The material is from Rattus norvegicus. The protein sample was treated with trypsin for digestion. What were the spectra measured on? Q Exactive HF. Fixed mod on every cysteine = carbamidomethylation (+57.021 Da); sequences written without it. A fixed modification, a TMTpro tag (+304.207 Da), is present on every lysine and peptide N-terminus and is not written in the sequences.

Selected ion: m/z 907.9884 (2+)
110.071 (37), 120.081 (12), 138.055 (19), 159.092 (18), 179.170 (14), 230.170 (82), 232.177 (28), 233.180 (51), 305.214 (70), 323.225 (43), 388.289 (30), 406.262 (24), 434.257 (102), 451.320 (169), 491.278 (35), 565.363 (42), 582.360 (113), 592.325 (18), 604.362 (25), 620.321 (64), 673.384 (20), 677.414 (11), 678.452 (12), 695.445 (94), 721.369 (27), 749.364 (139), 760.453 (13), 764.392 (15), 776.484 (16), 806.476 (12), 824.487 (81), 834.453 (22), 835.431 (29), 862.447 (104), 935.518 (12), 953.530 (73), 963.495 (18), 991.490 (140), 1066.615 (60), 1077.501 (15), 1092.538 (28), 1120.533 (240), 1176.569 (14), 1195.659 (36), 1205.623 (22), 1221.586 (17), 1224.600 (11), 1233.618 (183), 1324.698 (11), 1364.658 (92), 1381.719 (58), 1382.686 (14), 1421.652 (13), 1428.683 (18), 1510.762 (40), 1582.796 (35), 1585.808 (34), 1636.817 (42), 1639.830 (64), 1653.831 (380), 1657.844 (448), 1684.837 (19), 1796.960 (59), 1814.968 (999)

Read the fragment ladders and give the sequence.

Given a precursor m/z of 907.9884 and a charge of 2+, the neutral mass equals 1813.962 Da.

y ladder, read from the C-terminal end, beginning with water plus a proton (19.018):
y1 451.320: +432.302 = K(+304.21)
y2 582.360: +131.040 = M
y3 695.445: +113.085 = L/I
y4 824.487: +129.042 = E
y5 953.530: +129.043 = E
y6 1066.615: +113.085 = L/I
y7 1195.659: +129.044 = E
y8 1324.698: +129.039 = E
y9 1381.719: +57.021 = G
The gap from the last y ion to the whole peptide (MH+) is 433.25, which corresponds to E with the terminal +304.21

b ladder (N-terminus first), start = proton (1.007):
b1 434.257: +433.250 = E with the terminal +304.21
b2 491.278: +57.021 = G
b3 620.321: +129.043 = E
b4 749.364: +129.043 = E
b5 862.447: +113.083 = L/I
b6 991.490: +129.043 = E
b7 1120.533: +129.043 = E
b8 1233.618: +113.085 = L/I
b9 1364.658: +131.040 = M
(MH+ - H2O) less the final b ion: 432.30 = K(+304.21)

We match the spectrum to EGEELEELMK, calculated mass 1813.963 Da. Telling L from I takes more than these masses.

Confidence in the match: secure
Peak assignments: 305.214 (intact tag) | 406.262 (a1) | 434.257 (b1) | 451.320 (y1) | 491.278 (b2) | 582.360 (y2) | 592.325 (a3) | 620.321 (b3) | 695.445 (y3) | 721.369 (a4) | 749.364 (b4) | 806.476 (y4-H2O) | 824.487 (y4) | 834.453 (a5) | 862.447 (b5) | 935.518 (y5-H2O) | 953.530 (y5) | 963.495 (a6) | 991.490 (b6) | 1066.615 (y6) | 1092.538 (a7) | 1120.533 (b7) | 1195.659 (y7) | 1205.623 (a8) | 1233.618 (b8) | 1324.698 (y8) | 1364.658 (b9) | 1381.719 (y9) | 1814.968 (precursor)